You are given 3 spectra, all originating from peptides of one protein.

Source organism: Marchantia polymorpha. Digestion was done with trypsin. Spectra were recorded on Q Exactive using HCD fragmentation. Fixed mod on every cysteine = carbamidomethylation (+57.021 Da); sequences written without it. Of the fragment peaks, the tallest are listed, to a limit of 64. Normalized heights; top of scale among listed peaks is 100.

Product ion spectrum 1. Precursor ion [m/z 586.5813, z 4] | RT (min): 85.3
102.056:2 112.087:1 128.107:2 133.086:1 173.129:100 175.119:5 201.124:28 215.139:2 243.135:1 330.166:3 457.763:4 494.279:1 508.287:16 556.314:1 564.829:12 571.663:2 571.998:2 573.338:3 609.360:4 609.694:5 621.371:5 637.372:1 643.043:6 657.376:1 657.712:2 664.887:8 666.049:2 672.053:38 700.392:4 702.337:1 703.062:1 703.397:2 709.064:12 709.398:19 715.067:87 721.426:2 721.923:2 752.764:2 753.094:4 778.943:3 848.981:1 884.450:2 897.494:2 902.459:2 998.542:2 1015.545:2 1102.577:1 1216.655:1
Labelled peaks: {"102.056": "E immonium", "112.087": "R-NH3 immonium", "173.129": "a2", "175.119": "y1", "201.124": "b2", "215.139": "int TI", "243.135": "int LE", "330.166": "b3", "457.763": "y8++", "508.287": "y9++", "556.314": "y5-NH3", "564.829": "y10++", "571.663": "y15+++", "571.998": "y15+++ isotope", "573.338": "y5", "609.360": "y16+++", "609.694": "y16+++ isotope", "621.371": "y11++", "643.043": "y17+++", "672.053": "y18+++", "715.067": "y19+++", "721.426": "y13++", "721.923": "y13++ isotope", "752.764": "y20+++", "753.094": "y20+++ isotope", "778.943": "y14++", "884.450": "b8-H2O", "897.494": "y8-NH3", "902.459": "b8", "998.542": "y9-NH3", "1015.545": "b9", "1102.577": "b10"}
ID: SLESTIRDLSLITGQRPVTTR
Conf.: near certain

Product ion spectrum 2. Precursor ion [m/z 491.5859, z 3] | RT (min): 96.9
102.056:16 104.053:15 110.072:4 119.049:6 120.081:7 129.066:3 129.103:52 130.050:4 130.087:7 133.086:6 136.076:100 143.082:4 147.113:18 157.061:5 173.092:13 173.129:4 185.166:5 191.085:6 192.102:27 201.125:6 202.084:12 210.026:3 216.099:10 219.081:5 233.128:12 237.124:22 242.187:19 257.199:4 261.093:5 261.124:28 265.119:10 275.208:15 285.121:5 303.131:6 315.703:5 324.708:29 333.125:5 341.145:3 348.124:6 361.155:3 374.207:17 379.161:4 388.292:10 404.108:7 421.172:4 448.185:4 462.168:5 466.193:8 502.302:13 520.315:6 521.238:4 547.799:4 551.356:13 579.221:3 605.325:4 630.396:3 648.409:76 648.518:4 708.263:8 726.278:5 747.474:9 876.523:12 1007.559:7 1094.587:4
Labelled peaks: {"102.056": "E immonium", "104.053": "M immonium", "129.103": "y1-H2O", "130.087": "y1-NH3", "136.076": "Y immonium", "147.113": "y1", "191.085": "int SM-CO", "202.084": "int NS", "216.099": "int TN", "219.081": "int SM", "233.128": "int PY-CO", "237.124": "a2", "242.187": "int LK", "257.199": "y2-H2O", "261.093": "int ME", "261.124": "int PY", "265.119": "b2", "275.208": "y2", "285.121": "int TNS-H2O", "303.131": "int TNS", "324.708": "y5++", "333.125": "int NSM", "348.124": "int SME", "361.155": "b3-H2O", "374.207": "int PYL", "379.161": "b3", "388.292": "y3", "448.185": "b4-H2O", "462.168": "int NSME", "466.193": "b4", "502.302": "int PYLK", "547.799": "y9++", "551.356": "y4", "579.221": "b5-H2O", "648.409": "y5", "708.263": "b6-H2O", "726.278": "b6", "747.474": "y6", "876.523": "y7", "1007.559": "y8", "1094.587": "y9"}
ID: YTNSMEVPYLKK
Conf.: near certain

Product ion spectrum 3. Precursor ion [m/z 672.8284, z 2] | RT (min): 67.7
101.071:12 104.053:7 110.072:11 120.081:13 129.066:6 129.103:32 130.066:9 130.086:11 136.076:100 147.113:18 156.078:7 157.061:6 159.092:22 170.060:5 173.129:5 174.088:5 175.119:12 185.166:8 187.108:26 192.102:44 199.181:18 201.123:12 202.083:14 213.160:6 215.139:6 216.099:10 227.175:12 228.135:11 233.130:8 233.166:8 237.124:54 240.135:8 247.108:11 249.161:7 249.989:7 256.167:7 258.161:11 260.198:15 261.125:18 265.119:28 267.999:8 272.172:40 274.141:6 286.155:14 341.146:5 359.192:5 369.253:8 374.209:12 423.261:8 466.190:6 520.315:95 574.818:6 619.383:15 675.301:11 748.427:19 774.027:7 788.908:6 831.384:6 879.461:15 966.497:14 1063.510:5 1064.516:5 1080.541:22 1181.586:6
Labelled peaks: {"104.053": "M immonium", "129.103": "y1-H2O", "130.086": "y1-NH3", "136.076": "Y immonium", "147.113": "y1", "174.088": "int NS-CO", "202.083": "int NS", "216.099": "int TN", "233.130": "int PY-CO", "237.124": "a2", "247.108": "b2-H2O", "260.198": "y2", "261.125": "int PY", "265.119": "b2", "374.209": "int PYL", "423.261": "y3", "466.190": "b4", "520.315": "y4", "619.383": "y5", "748.427": "y6", "879.461": "y7", "966.497": "y8", "1063.510": "y9-NH3", "1064.516": "y9-NH3 isotope", "1080.541": "y9", "1181.586": "y10"}
ID: YTNSMEVPYLK
Conf.: near certain

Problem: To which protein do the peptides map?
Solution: Large ribosomal subunit protein uL5c (AXG93_3256s1100, A0A176VLP2).

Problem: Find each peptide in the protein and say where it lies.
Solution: YTNSMEVPYLK (106-116), YTNSMEVPYLKK (106-117), SLESTIRDLSLITGQRPVTTR (133-153).

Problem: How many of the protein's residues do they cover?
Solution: They cover 33 of 287 residues (11%).